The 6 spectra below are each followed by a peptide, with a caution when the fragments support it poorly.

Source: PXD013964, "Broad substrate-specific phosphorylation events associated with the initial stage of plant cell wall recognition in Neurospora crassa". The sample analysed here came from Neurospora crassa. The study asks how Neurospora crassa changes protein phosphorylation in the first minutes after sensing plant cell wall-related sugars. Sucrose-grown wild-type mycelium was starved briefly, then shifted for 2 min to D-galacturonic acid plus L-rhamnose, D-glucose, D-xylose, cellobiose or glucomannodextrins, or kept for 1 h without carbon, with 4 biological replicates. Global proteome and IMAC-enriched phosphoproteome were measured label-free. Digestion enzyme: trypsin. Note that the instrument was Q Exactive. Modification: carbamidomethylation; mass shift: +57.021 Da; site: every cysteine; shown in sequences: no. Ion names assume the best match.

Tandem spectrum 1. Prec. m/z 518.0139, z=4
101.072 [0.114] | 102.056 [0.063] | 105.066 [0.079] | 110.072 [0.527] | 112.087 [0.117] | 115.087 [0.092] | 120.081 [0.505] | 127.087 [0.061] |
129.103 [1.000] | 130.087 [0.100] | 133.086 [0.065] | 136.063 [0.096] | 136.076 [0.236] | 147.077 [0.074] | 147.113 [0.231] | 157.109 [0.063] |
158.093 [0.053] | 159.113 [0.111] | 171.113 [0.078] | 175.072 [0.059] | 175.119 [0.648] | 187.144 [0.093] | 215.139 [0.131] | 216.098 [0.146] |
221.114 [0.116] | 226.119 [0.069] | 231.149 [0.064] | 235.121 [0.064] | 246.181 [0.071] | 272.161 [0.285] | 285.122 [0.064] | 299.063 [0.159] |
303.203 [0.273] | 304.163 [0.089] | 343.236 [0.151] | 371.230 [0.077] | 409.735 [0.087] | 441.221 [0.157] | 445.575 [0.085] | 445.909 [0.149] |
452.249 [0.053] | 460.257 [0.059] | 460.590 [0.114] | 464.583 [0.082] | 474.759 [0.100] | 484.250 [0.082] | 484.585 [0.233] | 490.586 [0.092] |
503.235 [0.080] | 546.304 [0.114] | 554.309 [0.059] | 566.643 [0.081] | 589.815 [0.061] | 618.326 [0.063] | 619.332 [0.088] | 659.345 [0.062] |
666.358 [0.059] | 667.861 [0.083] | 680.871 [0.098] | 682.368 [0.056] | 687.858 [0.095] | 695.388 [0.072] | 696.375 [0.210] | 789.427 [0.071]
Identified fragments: y1 +R = 175.119; y2 +E = 304.163; y3 +H = 441.221; y3++ = 221.114; y4 +L = 554.309; y6 +GA = 682.368; b2 +SS = 175.072; y1-H2O = 157.109; y1-NH3 = 158.093; b10-H3PO4++ = 546.304; a2 = 147.077; immonium E = 102.056; immonium H = 110.072; immonium R-NH3 = 112.087
Match: SSVPERPRIS[+79.9663]PTGALHER, likely; SS[+79.9663]VPERPRISPTGALHER, unlikely; S[+79.9663]SVPERPRISPTGALHER, unlikely
The doubt is over which residue is modified.
Protein: Ras GTPase activating protein (NCU03116, V5IQZ3); Protein positions: 194-211

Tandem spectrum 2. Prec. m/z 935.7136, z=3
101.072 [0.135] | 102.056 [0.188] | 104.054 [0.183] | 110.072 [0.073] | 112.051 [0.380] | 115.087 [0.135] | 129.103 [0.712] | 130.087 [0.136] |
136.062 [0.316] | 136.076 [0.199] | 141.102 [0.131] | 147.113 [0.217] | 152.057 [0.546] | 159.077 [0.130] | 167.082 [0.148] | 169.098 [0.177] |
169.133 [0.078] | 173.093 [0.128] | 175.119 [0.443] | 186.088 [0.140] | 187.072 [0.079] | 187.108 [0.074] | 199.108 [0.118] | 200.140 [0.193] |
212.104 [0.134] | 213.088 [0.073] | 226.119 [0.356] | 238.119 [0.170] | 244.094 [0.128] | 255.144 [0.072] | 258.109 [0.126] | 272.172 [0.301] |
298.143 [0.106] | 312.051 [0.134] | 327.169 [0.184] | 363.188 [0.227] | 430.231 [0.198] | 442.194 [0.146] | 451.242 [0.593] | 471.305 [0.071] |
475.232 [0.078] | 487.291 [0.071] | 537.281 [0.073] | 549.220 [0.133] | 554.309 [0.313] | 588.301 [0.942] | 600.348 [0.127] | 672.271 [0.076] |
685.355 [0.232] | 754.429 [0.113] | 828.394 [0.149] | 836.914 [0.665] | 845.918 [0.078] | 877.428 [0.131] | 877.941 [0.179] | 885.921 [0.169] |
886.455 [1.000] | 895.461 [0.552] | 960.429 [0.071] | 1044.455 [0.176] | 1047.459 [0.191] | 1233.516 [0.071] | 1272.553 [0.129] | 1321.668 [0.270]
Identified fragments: y1 +K = 147.113; y3 +TD = 363.188; y5 +PQ = 588.301; y8 +DEQ = 960.429; y9 +S = 1047.459; y11 +DA = 1233.516; b5 = 487.291; y1-H2O = 129.103; y1-NH3 = 130.087; y3-H2O++ = 173.093; b2-NH3 = 199.108; b7-H3PO4 = 685.355; b10-H3PO4 = 1044.455; b12-H3PO4 = 1272.553; internal-ADA = 258.109; internal-PQT = 327.169; internal-PQTD = 442.194; immonium Q = 101.072; immonium E = 102.056; immonium M = 104.054
Match: SKTAVS[+79.9663]EDEDVEMADASDEQPQTDK, likely; S[+79.9663]KTAVSEDEDVEMADASDEQPQTDK, unlikely
The doubt is over which residue is modified.
Protein: PWWP domain-containing protein (crf4-3, Q7SH45); Protein positions: 318-342

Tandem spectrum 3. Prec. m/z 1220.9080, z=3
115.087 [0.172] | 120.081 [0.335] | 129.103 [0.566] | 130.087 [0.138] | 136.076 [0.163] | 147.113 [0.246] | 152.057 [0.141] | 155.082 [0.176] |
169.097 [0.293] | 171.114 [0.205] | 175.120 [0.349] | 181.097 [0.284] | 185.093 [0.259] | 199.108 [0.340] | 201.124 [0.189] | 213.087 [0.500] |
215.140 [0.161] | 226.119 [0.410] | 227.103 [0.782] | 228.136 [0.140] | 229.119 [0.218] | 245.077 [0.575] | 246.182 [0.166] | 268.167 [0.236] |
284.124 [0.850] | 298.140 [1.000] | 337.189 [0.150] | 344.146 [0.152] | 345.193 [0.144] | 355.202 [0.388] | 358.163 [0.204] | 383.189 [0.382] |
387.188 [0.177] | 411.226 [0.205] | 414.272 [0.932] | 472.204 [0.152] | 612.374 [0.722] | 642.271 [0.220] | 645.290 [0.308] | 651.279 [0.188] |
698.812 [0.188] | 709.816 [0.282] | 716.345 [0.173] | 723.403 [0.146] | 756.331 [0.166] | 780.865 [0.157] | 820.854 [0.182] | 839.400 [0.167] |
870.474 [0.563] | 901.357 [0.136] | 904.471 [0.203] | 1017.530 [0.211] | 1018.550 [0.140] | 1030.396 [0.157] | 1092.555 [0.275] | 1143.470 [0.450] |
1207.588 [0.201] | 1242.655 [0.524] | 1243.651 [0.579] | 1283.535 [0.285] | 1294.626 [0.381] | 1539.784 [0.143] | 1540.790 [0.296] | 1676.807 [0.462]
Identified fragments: y1 +K = 147.113; y2 +V = 246.182; y4 +PA = 414.272; y6 +PT = 612.374; y8 +YE = 904.471; y10 +ST = 1092.555; y11 +D = 1207.588; y12 +S = 1294.626; y16 = 1676.807; b7 = 901.357; b8 +E = 1030.396; b9 +L = 1143.470; b11++ +GT = 651.279; y1-H2O = 129.103; y1-NH3 = 130.087; y7-H2O = 723.403; b11-H2O = 1283.535; b11-H2O++ = 642.271; b12-H2O++ = 698.812; b13-H3PO4++ = 716.345; b13-H2O++ = 756.331; b14-H3PO4++ = 780.865; b14-H2O++ = 820.854; a2 = 213.087; internal-VAG = 228.136; internal-PAV = 268.167; internal-PDA = 284.124; internal-DEV = 344.146; internal-IDE = 358.163; internal-GTID = 387.188; immonium Y = 136.076
Match: [-17.0265]-QEPT[+79.9663]PERELGTIDEVAGVPDAVSDSTYEPTPAVK, probable
Formula: C155H243N38O62P; Bonds covered: 13 of 33; Protein: Uncharacterized protein (NCU00332, Q7RZN2); Protein positions: 481-514

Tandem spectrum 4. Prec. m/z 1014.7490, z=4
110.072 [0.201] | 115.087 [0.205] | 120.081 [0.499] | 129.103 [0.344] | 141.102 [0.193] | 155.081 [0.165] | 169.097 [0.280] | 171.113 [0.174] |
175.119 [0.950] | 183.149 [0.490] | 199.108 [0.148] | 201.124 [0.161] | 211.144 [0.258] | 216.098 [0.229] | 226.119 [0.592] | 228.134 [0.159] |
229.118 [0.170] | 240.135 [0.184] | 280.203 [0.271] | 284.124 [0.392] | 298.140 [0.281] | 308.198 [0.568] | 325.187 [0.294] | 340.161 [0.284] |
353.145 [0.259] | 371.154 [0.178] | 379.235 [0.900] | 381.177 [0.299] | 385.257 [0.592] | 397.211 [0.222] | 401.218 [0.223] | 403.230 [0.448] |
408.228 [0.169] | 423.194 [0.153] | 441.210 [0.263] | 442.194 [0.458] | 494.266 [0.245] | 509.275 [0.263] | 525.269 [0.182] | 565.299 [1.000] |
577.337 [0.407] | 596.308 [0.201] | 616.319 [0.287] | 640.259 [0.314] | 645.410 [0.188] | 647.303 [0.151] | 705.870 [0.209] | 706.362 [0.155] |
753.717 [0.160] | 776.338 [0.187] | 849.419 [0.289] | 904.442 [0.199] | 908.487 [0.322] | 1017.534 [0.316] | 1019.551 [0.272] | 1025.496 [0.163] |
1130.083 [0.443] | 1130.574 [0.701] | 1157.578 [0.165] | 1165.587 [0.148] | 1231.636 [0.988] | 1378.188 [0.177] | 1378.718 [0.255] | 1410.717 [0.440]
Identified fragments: y1 +R = 175.119; y3 +LD = 403.230; y5 +ED = 647.303; y6 +E = 776.338; y7 +K = 904.442; y8 +I = 1017.534; b3 +ADP = 284.124; b4 +P = 381.177; b5 +I = 494.266; b6 +A = 565.299; y10-H3PO4 = 1157.578; y13-H3PO4 = 1410.717; y13-H3PO4++ = 705.870; y21-H3PO4++ = 1130.083; y22-H3PO4++ = 1165.587; y26-H3PO4++ = 1378.188; internal-GVA = 228.134; internal-PPI = 308.198; internal-PLN = 325.187; internal-PQN = 340.161; internal-PPIA = 379.235; internal-TPQN = 441.210; internal-PPIAPT = 577.337; immonium H = 110.072
Match: ADPPIAPTPQNTPLNTAPISSHAQQPGVAS[+79.9663]IKEEDLDR, probable
Formula: C171H276N49O63P; Bonds covered: 10 of 37; Protein: Nucleosome assembly protein (naf-1, F5HGC3); Protein positions: 10-47

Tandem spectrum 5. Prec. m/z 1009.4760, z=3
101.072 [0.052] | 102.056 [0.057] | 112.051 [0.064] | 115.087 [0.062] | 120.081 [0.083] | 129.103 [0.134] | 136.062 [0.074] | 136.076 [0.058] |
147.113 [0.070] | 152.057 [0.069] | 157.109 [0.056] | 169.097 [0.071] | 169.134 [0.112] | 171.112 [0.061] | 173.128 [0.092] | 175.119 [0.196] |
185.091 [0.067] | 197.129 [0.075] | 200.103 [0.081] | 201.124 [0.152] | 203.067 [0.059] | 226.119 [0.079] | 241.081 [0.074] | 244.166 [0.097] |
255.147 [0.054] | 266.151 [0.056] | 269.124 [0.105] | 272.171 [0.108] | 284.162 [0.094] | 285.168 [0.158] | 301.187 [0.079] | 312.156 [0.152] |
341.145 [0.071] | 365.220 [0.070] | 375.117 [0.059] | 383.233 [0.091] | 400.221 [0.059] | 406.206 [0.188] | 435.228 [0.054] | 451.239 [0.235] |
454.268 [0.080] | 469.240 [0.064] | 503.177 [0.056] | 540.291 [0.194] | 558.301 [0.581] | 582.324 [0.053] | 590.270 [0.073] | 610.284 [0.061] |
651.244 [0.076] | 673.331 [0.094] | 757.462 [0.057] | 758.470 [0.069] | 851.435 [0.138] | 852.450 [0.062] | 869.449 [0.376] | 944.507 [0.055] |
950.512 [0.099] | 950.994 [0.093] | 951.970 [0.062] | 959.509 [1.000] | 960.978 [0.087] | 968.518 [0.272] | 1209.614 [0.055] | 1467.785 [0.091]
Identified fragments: y1 +R = 175.119; y6 = 558.301; y7 +D = 673.331; y9 +PV = 869.449; y9++ = 435.228; y10 +V = 968.518; b2 +TV = 201.124; b4 +AQ = 400.221; b12 = 1209.614; y1-H2O = 157.109; y3-H2O = 285.168; y6-H2O = 540.291; y9-H2O = 851.435; y10-H2O = 950.512; b5-H2O = 469.240; b6-H2O = 582.324; a2 = 173.128; a3 = 244.166; internal-PVD = 312.156; internal-PQD = 341.145; internal-PVDPSN = 610.284; immonium Q = 101.072
Match: TVAQSIPVDPSNPQDGS[+79.9663]DGIVPVDPASGAR, likely; TVAQSIPVDPS[+79.9663]NPQDGSDGIVPVDPASGAR, unlikely; TVAQS[+79.9663]IPVDPSNPQDGSDGIVPVDPASGAR, unlikely
The doubt is over which residue is modified.
Protein: General stress response protein Whi2 (NCU10518, V5ILB6); Protein positions: 98-127

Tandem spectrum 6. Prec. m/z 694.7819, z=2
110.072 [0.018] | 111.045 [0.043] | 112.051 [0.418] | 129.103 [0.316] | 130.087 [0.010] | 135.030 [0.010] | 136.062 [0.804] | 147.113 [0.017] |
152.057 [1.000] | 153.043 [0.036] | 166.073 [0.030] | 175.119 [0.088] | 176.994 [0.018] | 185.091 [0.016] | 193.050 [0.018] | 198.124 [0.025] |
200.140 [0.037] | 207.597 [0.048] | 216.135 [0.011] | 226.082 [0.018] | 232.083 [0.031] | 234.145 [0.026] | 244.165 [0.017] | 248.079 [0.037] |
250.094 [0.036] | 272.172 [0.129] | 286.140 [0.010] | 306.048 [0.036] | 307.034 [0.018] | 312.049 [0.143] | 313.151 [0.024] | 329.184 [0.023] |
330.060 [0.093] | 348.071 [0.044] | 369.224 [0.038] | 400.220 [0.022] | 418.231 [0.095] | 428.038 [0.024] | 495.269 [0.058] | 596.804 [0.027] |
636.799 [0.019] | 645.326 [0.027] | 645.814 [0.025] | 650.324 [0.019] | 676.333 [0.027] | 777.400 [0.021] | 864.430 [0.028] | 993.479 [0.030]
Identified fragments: y1 +R = 175.119; y2 +P = 272.172; b2 +AK = 200.140; b3 +E = 329.184; y5-H3PO4 = 495.269
Match: AKES[+79.9663]GGSVPGS[+79.9663]PR, possible; AKESGGS[+79.9663]VPGS[+79.9663]PR, unlikely; AKES[+79.9663]GGS[+79.9663]VPGSPR, unlikely
The doubt is over which residue is modified.
Protein: VHS domain-containing protein (NCU04724, Q7S6I0); Protein positions: 348-360